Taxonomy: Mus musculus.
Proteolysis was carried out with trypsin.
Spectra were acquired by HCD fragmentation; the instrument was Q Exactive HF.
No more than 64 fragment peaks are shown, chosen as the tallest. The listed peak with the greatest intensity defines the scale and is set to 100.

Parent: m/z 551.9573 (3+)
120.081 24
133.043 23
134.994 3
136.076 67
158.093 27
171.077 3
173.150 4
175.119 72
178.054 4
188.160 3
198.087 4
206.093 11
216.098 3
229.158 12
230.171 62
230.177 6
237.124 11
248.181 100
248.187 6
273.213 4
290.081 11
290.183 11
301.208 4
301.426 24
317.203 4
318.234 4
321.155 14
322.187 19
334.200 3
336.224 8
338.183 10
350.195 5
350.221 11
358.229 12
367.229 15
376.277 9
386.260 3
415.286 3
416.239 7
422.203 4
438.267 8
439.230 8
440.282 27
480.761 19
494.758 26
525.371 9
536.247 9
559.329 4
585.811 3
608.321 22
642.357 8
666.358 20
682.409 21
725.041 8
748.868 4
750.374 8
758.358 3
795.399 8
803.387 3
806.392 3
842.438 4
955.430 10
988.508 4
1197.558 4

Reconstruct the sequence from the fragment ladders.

A precursor at m/z 551.9573 with charge 3+ means a neutral mass of 1652.850 Da.

y series, read from the C-terminus, beginning at water plus a proton (19.018):
y1 175.119: +156.101 = R
y2 338.183: +163.064 = Y
y3 439.230: +101.047 = T
y5 666.358: +227.128 = maybe A + R, or L/I + N, or Q + V; order not shown
y6 795.399: +129.041 = E
y7 955.430: +160.031 = C(+57.02)
y9 1197.558: +242.128 = maybe E + L/I; order not shown
The gap from the last y ion to the whole peptide (MH+) is 456.30, which corresponds to maybe A + R, or L/I + N, or Q + V, after taking off the terminal +229.16; order not shown

We read the b series from the N-terminus, starting from a proton (1.007):
b1 301.208: +300.201 = A with the terminal +229.16
b? 988.508: +687.300 = a stretch that the mass alone does not identify

Between the cleavages of b 301.208 and y 1197.558, by the precursor mass: 156.10 = R

Partial sequence: (tmt)-AR[242.128 Da]C(cam)E[227.128 Da]TYR.

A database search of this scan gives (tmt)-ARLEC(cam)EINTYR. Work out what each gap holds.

LE weighs 242.127, for the gap of 242.128.
IN weighs 227.127, for the gap of 227.128.
Whole peptide: calculated 1652.851 Da, measured 1652.850.

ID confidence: firm, 99%
Fragment matches: y1+ +R at 175.12, y2+ +Y at 338.18, y3+ +T at 439.23, y5+ +IN at 666.36, y6+ +E at 795.40, y7+ +C(cam) at 955.43, y9+ +LE at 1197.56, b1+ +(tmt)-A at 301.21, b2++ +R at 229.16, b4++ +LE at 350.22, b6+ +C(cam)E at 988.51, b6++ at 494.76, b8++ +IN at 608.32, y1-NH3+ at 158.09, y2-NH3+ at 321.16, y3-NH3+ at 422.20, y4-NH3+ at 536.25, b2-NH3+ at 440.28, b4-NH3+ at 682.41, b5-NH3+ at 842.44, a1+ at 273.21, int. NT-H2O at 198.09, int. NT at 216.10, int. EC(cam) at 290.08, immonium C(cam) at 133.04, immonium Y at 136.08, whole tag at 230.17